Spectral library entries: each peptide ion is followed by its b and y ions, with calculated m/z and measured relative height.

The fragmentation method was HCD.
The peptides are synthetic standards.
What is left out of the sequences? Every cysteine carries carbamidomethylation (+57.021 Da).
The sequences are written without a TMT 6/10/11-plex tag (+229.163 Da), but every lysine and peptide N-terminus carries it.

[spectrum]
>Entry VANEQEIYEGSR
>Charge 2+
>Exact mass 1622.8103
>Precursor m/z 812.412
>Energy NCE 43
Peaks
175.119 : 74% [y1]
262.151 : 10% [y2]
319.172 : 100% [y3]
329.239 : 98% [b1]
400.276 : 46% [b2]
448.215 : 14% [y4]
514.319 : 43% [b3]
611.278 : 16% [y5]
643.361 : 38% [b4]
724.362 : 23% [y6]
771.420 : 29% [b5]
853.405 : 6% [y7]
900.462 : 49% [b6]
981.464 : 11% [y8]
1013.547 : 9% [b7]
1110.506 : 5% [y9]
1176.610 : 2% [b8]
1224.549 : 4% [y10]
1295.586 : 11% [y11]
1305.652 : 1% [b9]

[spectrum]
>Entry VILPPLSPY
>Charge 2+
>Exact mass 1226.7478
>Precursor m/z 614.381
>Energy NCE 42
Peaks
182.081 : 3% [y1]
279.134 : 60% [y2]
329.239 : 36% [b1]
366.166 : 4% [y3]
442.323 : 70% [b2]
555.407 : 100% [b3]
652.460 : 4% [b4]
862.596 : 2% [b6]

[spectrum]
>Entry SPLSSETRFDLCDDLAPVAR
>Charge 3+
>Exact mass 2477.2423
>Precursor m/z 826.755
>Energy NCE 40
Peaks
175.119 : 100% [y1]
246.156 : 12% [y2]
317.202 : 62% [b1]
442.277 : 30% [y4]
513.314 : 18% [y5]
527.339 : 20% [b3]
544.301 : 11% [b8++]
614.371 : 17% [b4]
626.398 : 91% [y6]
675.349 : 31% [b10++]
701.403 : 15% [b5]
731.891 : 10% [b11++]
741.425 : 48% [y7]
824.909 : 16% [y14++]
830.446 : 21% [b6]
856.452 : 15% [y8]
869.419 : 14% [b13++]
926.933 : 55% [b14++]
931.493 : 11% [b7]
976.463 : 6% [y17++]
983.475 : 13% [b15++]
1016.483 : 20% [y9]
1018.993 : 11% [b16++]
1081.531 : 10% [y19++]
1129.567 : 38% [y10]
1152.573 : 11% [b19++]
1244.594 : 9% [y11]

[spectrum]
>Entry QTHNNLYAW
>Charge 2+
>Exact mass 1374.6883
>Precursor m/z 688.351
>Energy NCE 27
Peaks
205.097 : 7% [y1]
276.134 : 6% [y2]
355.693 : 5% [b4++]
358.229 : 1% [b1]
412.714 : 64% [b5++]
439.198 : 3% [y3]
459.276 : 2% [b2]
469.256 : 100% [b6++]
550.788 : 60% [b7++]
586.307 : 53% [b8++]
596.335 : 8% [b3]
710.378 : 5% [b4]
824.421 : 8% [b5]
937.505 : 15% [b6]
1100.569 : 7% [b7]
1171.606 : 3% [b8]

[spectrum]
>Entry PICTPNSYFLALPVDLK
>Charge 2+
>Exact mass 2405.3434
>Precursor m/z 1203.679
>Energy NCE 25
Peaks
376.276 : 26% [y1]
440.307 : 28% [b2]
489.360 : 91% [y2]
600.338 : 16% [b3]
604.387 : 17% [y3]
701.385 : 50% [b4]
800.508 : 100% [y5]
913.592 : 23% [y6]
984.629 : 15% [y7]
1097.713 : 9% [y8]
1309.645 : 9% [b9]
1422.729 : 13% [b10]
1493.766 : 12% [b11]
1606.850 : 26% [b12]

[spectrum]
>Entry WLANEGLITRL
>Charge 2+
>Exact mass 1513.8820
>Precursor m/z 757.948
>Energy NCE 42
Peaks
132.102 : 1% [y1]
288.203 : 12% [y2]
389.251 : 24% [y3]
416.250 : 100% [b1]
502.335 : 10% [y4]
529.334 : 49% [b2]
600.371 : 38% [b3]
615.419 : 4% [y5]
672.440 : 49% [y6]
692.401 : 4% [b10++]
714.414 : 34% [b4]
801.483 : 6% [y7]
843.456 : 21% [b5]
900.478 : 64% [b6]
915.526 : 13% [y8]
986.563 : 53% [y9]
1013.562 : 30% [b7]
1099.647 : 29% [y10]
1126.646 : 6% [b8]

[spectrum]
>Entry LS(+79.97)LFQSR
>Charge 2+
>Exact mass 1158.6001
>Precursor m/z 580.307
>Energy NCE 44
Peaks
175.119 : 100% [y1]
262.151 : 28% [y2]
343.254 : 57% [b1]
390.210 : 17% [y3]
510.253 : 4% [b2]
537.278 : 21% [y4]
623.337 : 3% [b3]
650.362 : 21% [y5]
770.405 : 3% [b4]

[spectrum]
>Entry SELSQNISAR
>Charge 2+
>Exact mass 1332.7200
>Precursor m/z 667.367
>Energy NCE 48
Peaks
175.119 : 98% [y1]
246.156 : 17% [y2]
317.202 : 36% [b1]
333.188 : 17% [y3]
446.245 : 100% [b2]
559.329 : 60% [b3]
646.361 : 38% [b4]
688.374 : 5% [y6]
774.419 : 27% [b5]
775.406 : 15% [y7]
888.462 : 33% [b6]
1017.532 : 3% [y9]

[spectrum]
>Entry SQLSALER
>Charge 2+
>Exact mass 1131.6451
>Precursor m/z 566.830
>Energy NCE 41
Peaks
175.119 : 100% [y1]
304.162 : 6% [y2]
317.202 : 16% [b1]
445.261 : 38% [b2]
488.283 : 7% [y4]
558.345 : 26% [b3]
575.315 : 14% [y5]
645.377 : 51% [b4]
688.399 : 23% [y6]
716.414 : 63% [b5]
816.457 : 10% [y7]
829.498 : 19% [b6]

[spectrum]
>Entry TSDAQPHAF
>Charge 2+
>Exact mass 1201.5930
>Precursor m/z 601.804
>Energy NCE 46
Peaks
166.086 : 2% [y1]
236.121 : 1% [y4++]
331.218 : 7% [b1]
374.182 : 4% [y3]
418.250 : 5% [b2]
533.277 : 100% [b3]
604.314 : 45% [b4]
732.373 : 41% [b5]

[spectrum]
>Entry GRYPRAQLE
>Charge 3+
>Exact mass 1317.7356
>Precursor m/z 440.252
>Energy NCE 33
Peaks
148.060 : 100% [y1]
222.150 : 85% [b2++]
261.145 : 30% [y2]
303.682 : 19% [b3++]
430.259 : 22% [b5++]
465.777 : 100% [b6++]
516.783 : 15% [y8++]
529.806 : 33% [b7++]
713.394 : 48% [y6]
876.457 : 26% [y7]

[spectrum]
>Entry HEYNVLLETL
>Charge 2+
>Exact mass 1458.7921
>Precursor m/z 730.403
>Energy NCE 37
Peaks
132.102 : 14% [y1]
233.150 : 25% [y2]
367.229 : 14% [b1]
436.727 : 100% [b5++]
493.269 : 8% [b6++]
496.272 : 17% [b2]
659.335 : 14% [b3]
773.378 : 63% [b4]
872.446 : 56% [b5]
985.530 : 32% [b6]
1098.615 : 7% [b7]
1227.657 : 2% [b8]

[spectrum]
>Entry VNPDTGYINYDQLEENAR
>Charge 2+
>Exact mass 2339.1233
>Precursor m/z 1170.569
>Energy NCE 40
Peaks
175.119 : 54% [y1]
246.156 : 20% [y2]
329.239 : 100% [b1]
360.199 : 36% [y3]
443.282 : 88% [b2]
489.242 : 36% [y4]
540.334 : 5% [b3]
618.284 : 13% [y5]
655.361 : 66% [b4]
731.368 : 10% [y6]
756.409 : 8% [b5]
813.430 : 29% [b6]
843.392 : 20% [y14++]
859.427 : 71% [y7]
974.454 : 8% [y8]
976.494 : 35% [b7]
1089.578 : 15% [b8]
1137.517 : 14% [y9]
1203.621 : 8% [b9]
1251.560 : 12% [y10]
1364.644 : 6% [y11]
1685.777 : 7% [y14]

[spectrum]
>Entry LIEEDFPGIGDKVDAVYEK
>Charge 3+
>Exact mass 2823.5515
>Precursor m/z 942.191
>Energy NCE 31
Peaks
343.254 : 31% [b1]
376.276 : 23% [y1]
456.338 : 22% [b2]
505.318 : 8% [y2]
585.381 : 19% [b3]
668.382 : 23% [y3]
705.424 : 100% [y8++]
714.424 : 13% [b4]
762.937 : 5% [y9++]
767.450 : 10% [y4]
791.448 : 20% [y10++]
829.450 : 81% [b5]
838.487 : 54% [y5]
847.990 : 5% [y11++]
876.501 : 7% [y12++]
886.995 : 14% [b12++]
925.027 : 42% [y13++]
953.514 : 20% [y6]
976.519 : 35% [b6]
994.043 : 70% [b14++]
998.561 : 91% [y14++]
1029.562 : 11% [b15++]
1052.583 : 10% [y7]
1056.075 : 12% [y15++]
1079.096 : 18% [b16++]
1120.596 : 18% [y16++]
1130.593 : 7% [b8]
1160.627 : 6% [b17++]
1185.117 : 25% [y17++]
1225.149 : 13% [b18++]
1241.660 : 29% [y18++]
1243.677 : 9% [b9]
1300.699 : 3% [b10]
1409.840 : 4% [y8]
1415.726 : 29% [b11]
1581.889 : 6% [y10]